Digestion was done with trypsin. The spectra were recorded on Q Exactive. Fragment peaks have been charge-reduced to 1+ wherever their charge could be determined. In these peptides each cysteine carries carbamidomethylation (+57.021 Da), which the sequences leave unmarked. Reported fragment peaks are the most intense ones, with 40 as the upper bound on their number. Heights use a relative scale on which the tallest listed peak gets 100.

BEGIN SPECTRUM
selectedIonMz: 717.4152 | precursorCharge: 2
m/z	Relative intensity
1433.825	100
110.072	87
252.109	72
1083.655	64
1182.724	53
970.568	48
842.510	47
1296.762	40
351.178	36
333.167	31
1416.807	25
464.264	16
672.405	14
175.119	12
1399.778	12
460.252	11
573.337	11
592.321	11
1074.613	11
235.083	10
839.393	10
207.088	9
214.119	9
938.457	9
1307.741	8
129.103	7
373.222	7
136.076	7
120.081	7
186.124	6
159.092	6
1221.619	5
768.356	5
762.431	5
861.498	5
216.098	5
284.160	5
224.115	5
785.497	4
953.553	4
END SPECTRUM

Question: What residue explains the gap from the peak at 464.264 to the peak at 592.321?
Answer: Between the peaks lies a gap of 128.057, matching glutamine (Q), for which the residue mass is 128.059.

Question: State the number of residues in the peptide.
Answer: A total of 13 residues.

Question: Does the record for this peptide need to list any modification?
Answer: The answer is no.

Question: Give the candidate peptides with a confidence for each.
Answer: HNVLQGLVLSPTR
Chance of being right: 99%

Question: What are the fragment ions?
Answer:
110.072  imm(H)
175.119  y1
186.124  NV-CO internal
214.119  NV internal
224.115  a2
235.083  b2-NH3
252.109  b2
333.167  b3-H2O
351.178  b3
373.222  y3
460.252  y4
464.264  b4
573.337  y5
592.321  b5
672.405  y6
762.431  b7
785.497  y7
842.510  y8
861.498  b8
970.568  y9
1083.655  y10
1182.724  y11
1296.762  y12
1433.825  p

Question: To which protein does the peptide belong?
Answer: Probable eukaryotic initiation factor 4A (Tb09.160.3270, Q38F76), residues 92 to 104.

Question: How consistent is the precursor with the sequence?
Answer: The m/z calculates to 717.4148, so the error is +0.6 ppm.

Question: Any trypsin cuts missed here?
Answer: Missed cleavages: none.

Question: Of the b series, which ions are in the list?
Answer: b2, b3, b4, b5, b7 and b8.